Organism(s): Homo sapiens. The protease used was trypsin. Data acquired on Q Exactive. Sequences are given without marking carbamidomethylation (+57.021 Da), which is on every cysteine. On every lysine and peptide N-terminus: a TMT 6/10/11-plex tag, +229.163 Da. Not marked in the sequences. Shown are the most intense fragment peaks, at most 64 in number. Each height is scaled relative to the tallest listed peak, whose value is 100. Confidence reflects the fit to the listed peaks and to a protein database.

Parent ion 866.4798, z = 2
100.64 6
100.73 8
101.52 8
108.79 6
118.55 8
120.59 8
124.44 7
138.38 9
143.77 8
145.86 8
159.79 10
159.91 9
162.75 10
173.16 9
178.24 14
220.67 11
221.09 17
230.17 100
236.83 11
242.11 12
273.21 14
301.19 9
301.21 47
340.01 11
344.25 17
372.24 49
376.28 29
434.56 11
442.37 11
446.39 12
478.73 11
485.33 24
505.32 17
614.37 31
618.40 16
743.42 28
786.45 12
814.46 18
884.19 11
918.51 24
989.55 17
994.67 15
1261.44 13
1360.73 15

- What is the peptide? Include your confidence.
  AALEEANGEIEK
Probability correct: 99%
Alternative assignments: none

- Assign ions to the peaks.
    230.17 intact tag
  273.21 a1
  301.21 b1
  344.25 a2
  372.24 b2
  376.28 y1
  485.33 b3
  505.32 y2
  614.37 b4
  618.40 y3
  743.42 b5
  786.45 y5-H2O
  814.46 b6
  918.51 y6
  989.55 y7

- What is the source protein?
  Mixed lineage kinase domain-like protein (MLKL, Q8NB16), residues 67 to 78.

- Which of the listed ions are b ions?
  b1, b2, b3, b4, b5 and b6.

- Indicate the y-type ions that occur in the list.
  y1, y2, y3, y6 and y7.

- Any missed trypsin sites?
  The peptide contains none.